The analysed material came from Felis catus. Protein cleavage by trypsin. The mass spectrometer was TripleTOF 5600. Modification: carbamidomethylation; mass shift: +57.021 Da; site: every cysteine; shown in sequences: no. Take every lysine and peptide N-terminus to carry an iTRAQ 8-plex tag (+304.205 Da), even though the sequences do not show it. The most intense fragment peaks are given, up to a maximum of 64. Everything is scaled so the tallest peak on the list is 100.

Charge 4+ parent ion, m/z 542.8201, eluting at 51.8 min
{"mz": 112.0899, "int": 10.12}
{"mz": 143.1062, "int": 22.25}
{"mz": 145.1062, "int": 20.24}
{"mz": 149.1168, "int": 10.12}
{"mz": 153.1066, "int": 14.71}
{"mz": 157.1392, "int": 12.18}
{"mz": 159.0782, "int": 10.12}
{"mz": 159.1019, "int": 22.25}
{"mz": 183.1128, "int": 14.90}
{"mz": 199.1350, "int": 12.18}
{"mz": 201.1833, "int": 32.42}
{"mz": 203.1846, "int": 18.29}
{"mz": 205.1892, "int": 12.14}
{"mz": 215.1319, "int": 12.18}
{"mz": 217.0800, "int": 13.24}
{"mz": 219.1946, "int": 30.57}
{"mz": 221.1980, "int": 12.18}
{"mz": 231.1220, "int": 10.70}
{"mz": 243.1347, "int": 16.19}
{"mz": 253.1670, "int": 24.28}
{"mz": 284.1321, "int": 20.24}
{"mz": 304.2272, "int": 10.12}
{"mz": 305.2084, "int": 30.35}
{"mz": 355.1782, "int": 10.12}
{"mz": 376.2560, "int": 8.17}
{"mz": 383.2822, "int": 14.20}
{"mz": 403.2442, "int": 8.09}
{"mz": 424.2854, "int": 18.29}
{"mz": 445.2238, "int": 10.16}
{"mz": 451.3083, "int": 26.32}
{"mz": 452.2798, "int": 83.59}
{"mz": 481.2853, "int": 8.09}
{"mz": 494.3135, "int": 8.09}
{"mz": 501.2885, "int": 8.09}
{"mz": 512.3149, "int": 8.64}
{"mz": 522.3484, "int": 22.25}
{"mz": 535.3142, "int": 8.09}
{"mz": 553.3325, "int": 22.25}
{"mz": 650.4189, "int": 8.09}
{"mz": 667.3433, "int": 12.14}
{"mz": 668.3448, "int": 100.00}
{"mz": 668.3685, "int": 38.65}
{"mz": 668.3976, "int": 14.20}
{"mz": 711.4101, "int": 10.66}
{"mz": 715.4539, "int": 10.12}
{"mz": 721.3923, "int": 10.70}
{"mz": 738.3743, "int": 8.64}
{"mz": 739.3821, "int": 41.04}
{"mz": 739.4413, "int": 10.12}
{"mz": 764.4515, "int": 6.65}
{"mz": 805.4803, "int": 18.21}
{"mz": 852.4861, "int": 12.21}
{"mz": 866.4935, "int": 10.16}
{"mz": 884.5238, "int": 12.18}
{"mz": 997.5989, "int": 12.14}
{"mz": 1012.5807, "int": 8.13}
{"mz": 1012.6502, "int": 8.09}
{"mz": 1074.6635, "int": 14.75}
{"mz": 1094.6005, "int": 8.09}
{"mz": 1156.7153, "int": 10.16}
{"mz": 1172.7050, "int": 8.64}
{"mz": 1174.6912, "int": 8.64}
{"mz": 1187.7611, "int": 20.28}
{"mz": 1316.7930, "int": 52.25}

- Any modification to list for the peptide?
  No, nothing to report.

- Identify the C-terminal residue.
  K, that is, lysine.

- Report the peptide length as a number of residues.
  Number of residues: 13.

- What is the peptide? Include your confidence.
    FTDALELLRPWAK, probability 0.99

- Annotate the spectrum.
  m/z 668.3448: b3
m/z 452.2798: b1
m/z 1316.7930: y8
m/z 739.3821: b4
m/z 305.2084: whole tag
m/z 253.1670: y2-NH3++
m/z 522.3484: y2
m/z 553.3325: b2
m/z 1187.7611: y7
m/z 424.2854: a1
m/z 805.4803: y4
m/z 243.1347: LE internal
m/z 1074.6635: y6
m/z 217.0800: TD internal
m/z 852.4861: b5
m/z 721.3923: b4-H2O
m/z 715.4539: y9++
m/z 512.3149: ELLR internal
m/z 403.2442: y4++
m/z 535.3142: b2-H2O
m/z 1094.6005: b7

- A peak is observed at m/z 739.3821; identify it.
  The identity of the m/z 739.3821 peak is b4: the first 4 residues (FTDA), charge 1+.

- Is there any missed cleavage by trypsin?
  Missed sites: 0.

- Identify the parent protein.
  Tetratricopeptide repeat protein 39B (TTC39B, A0ABI7XN00), residues 151 to 163.

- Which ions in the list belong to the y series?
  y2, y4, y6, y7, y8 and y9.